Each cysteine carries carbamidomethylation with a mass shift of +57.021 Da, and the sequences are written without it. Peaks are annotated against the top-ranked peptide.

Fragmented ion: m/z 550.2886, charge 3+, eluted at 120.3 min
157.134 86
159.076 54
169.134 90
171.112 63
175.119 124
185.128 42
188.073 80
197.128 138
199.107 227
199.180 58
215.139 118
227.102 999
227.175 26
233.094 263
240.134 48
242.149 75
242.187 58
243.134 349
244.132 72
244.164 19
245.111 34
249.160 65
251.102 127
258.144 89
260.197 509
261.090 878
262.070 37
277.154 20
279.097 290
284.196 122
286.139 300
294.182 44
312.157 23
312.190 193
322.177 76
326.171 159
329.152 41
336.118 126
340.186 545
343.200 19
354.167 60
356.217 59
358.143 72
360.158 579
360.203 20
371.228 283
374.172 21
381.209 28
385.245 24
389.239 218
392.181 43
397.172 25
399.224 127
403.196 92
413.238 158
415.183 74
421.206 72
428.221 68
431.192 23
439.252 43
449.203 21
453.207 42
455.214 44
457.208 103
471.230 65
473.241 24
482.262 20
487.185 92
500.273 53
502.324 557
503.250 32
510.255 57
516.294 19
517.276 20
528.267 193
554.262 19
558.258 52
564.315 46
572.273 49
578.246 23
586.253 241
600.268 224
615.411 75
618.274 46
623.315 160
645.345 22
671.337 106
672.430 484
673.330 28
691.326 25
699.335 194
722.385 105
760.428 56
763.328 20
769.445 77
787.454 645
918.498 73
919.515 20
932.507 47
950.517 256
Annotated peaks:
| m/z | ion |
|---|---|
| 169.134 | int. VP-CO |
| 171.112 | int. GI |
| 197.128 | int. VP |
| 199.107 | int. PE-CO |
| 199.180 | int. II-CO |
| 215.139 | int. EI-CO |
| 227.102 | int. PE |
| 227.175 | int. II |
| 233.094 | a2 |
| 242.187 | y2-H2O |
| 243.134 | int. EI |
| 249.160 | int. IY-CO |
| 251.102 | int. YD-CO |
| 260.197 | y2 |
| 261.090 | b2 |
| 277.154 | int. IY |
| 279.097 | int. YD |
| 284.196 | int. GII |
| 286.139 | int. DGI |
| 322.177 | int. PEI-H2O |
| 326.171 | int. EVP |
| 336.118 | int. YDG |
| 340.186 | int. PEI |
| 356.217 | int. IIE |
| 360.158 | b3 |
| 371.228 | y3-H2O |
| 389.239 | y3 |
| 392.181 | int. IYD |
| 399.224 | int. DGII |
| 413.238 | int. GIIE |
| 439.252 | int. VPEI |
| 449.203 | int. IYDG |
| 455.214 | int. EVPE |
| 457.208 | b4 |
| 502.324 | y4 |
| 503.250 | int. PEIY |
| 558.258 | a5 |
| 586.253 | b5 |
| 615.411 | y5 |
| 618.274 | int. PEIYD |
| 671.337 | a6 |
| 672.430 | y6 |
| 699.335 | b6 |
| 769.445 | y7-H2O |
| 787.454 | y7 |
| 932.507 | y8-H2O |
| 950.517 | y8 |
Candidate: MEVPEIYDGIIEIK
Confidence in the match: 0.99
Modifications: none
Formula: C75H121N15O24S
Calculated mass: 1647.8430 Da
Mass error: +0.6 ppm
Share of listed intensity explained: 76%
Cleavages seen: 11 of 13
Organism: Ruegeria pomeroyi
Measured neutral mass: 1647.844 Da
Residues whose order the peaks leave open: M1-E2, I13-K14

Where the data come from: Organisms in this study: Alteromonas macleodii and Ruegeria pomeroyi DSS-3. The digestion used trypsin. Acquisition was done on Orbitrap Fusion.